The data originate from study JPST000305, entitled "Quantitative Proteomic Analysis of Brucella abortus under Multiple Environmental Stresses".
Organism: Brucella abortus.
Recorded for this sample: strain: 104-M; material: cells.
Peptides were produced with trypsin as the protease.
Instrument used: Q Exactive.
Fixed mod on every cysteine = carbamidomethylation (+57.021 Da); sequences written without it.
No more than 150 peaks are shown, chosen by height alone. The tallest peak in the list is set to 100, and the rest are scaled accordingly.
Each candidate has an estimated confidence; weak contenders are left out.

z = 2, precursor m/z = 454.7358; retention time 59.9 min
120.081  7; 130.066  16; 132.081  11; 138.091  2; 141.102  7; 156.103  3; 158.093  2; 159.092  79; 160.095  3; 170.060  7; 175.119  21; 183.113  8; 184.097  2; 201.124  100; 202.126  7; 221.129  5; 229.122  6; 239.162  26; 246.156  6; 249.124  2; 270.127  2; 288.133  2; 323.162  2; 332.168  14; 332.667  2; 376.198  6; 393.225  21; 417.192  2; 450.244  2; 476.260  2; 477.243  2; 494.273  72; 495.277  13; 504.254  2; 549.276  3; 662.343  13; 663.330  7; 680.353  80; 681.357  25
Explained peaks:
120.08  immonium F
158.09  y1-NH3
159.09  immonium W
160.10  immonium W 13C
175.12  y1
201.12  a2
202.13  a2 13C
221.13  TF-CO internal
229.12  b2
246.16  y2
249.12  TF internal
270.13  WT-H2O internal
288.13  WT internal
332.17  y5-NH3++
332.67  y5-NH3++ 13C
376.20  y3-NH3
393.23  y3
476.26  y4-H2O
477.24  y4-NH3
494.27  y4
495.28  y4 13C
662.34  y5-H2O
663.33  y5-NH3
680.35  y5
681.36  y5 13C
Suggested sequence: DLWTFAR, secure, 99%
Modifications: none
Error: +2.0 ppm
Share of listed intensity explained: 84%
Bonds covered: 5 of 6
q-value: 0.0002
From protein: Tim44-like domain-containing protein (BruAb1_2049, Q57AI4)
Position in protein: 207-213
Protein's organism: Brucella abortus
Neutral mass: 907.457 Da